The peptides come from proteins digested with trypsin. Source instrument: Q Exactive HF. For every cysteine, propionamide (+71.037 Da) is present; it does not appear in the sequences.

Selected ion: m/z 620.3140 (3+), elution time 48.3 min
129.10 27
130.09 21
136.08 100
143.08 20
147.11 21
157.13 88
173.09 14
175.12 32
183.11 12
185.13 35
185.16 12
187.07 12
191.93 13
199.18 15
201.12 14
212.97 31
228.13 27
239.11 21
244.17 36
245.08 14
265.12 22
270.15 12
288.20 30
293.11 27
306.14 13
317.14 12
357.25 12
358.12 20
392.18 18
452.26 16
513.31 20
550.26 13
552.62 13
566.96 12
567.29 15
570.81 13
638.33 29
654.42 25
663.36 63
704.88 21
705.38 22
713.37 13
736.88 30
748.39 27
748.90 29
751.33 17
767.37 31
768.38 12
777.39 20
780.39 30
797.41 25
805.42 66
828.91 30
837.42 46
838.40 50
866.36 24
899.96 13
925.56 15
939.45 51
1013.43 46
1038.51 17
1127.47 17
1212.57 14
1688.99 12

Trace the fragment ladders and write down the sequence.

Precursor: m/z 620.3140; charge: 3+; neutral mass: 1857.920 Da.

Starting from water plus a proton (19.018), the y series reads from the C-terminus:
y1 147.11: +128.09 = K
y2 244.17: +97.06 = P
y4 452.26: +208.09 = a gap, perhaps A + H
y(n) 638.33: +186.07 = a gap, perhaps W, or A + D, or E + G
y(n) 767.37: +129.04 = E
y(n) 838.40: +71.03 = A
y(n) 939.45: +101.05 = T
y(n) 1038.51: +99.06 = V
y(n) 1212.57: +174.06 = maybe C(+71.04), or S + S
MH+ minus the last y ion: 646.36 = a gap (residues unknown)

The b series is read from the N-terminus and starts from a proton (1.007):
b2 143.08: +142.07 = maybe A + A
b3 306.14: +163.06 = Y

The complement of y 1212.57 lies 341.22 from b 306.14: a gap (residues unknown)

That gives {142.07}Y{341.22}{174.06}VTAE{186.07}{208.09}PK; these steps do not settle the rest.

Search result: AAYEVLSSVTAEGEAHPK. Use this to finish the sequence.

- AA: calculated 142.074, observed 142.07
- EVL: calculated 341.195, observed 341.22
- SS: calculated 174.064, observed 174.06
- GE: calculated 186.064, observed 186.07
- AH: calculated 208.096, observed 208.09
Its calculated mass is 1857.911 Da, and the precursor gives 1857.920.

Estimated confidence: 0.90
Annotation: 136.08 Imm-Y, 939.45 y_9, 838.40 y_8, 244.17 y_2, 767.37 y_7, 638.33 y_6, 129.10 y_1-18, 130.09 y_1-17, 147.11 y_1, 777.39 y_15(2+), 143.08 b_2, 392.18 int YEV, 1038.51 y_10, 452.26 y_4, 1212.57 y_12, 306.14 b_3, 768.38 y_15-18(2+)